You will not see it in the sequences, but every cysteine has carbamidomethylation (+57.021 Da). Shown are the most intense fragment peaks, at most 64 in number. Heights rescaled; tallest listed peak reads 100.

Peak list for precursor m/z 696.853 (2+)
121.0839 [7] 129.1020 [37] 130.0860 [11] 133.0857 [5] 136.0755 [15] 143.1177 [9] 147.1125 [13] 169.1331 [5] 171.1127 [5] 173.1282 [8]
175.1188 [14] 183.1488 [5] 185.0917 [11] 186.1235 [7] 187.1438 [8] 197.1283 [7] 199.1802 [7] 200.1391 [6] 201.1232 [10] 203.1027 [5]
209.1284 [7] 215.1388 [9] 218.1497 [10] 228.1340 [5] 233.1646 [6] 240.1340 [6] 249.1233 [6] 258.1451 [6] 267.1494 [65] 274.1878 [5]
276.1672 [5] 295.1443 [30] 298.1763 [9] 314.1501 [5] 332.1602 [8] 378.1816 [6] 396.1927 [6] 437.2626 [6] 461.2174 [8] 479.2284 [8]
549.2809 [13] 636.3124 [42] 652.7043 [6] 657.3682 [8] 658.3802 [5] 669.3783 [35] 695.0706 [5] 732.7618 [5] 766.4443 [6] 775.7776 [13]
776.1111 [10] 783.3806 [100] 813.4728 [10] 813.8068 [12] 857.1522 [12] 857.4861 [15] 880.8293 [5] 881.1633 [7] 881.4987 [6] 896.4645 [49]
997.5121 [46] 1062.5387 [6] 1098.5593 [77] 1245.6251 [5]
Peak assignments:
175.12,y1 +R
276.17,y2 +T
549.28,y4 +CL
636.31,y5 +S
783.38,y6 +F
896.46,y7 +L
997.51,y8 +T
1098.56,y9 +T
1245.63,y10 +F
295.14,b2 +FF
396.19,b3 +T
378.18,b3-18
479.23,b4-18
267.15,a2
185.09,TT-18 internal
187.14,TL-28 internal
197.13,TL-18 internal
203.10,TT internal
215.14,TL internal
249.12,FT internal
Best candidate: FFTTLFSCLTR
Match confidence: confident, 99%
Formula: C65H97N15O17S
Cleavages seen: 9 of 10
Source protein: 18S rRNA (guanine-N(7))-methyltransferase (Dmel\CG10903, Q9VHW6)
Location: 143-153
Residues the ladder does not order: C8-L9

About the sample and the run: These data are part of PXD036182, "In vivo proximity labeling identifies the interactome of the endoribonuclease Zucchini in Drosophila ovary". The biological material was derived from Drosophila melanogaster. Enzyme: trypsin. Which instrument and fragmentation? Orbitrap Eclipse and HCD.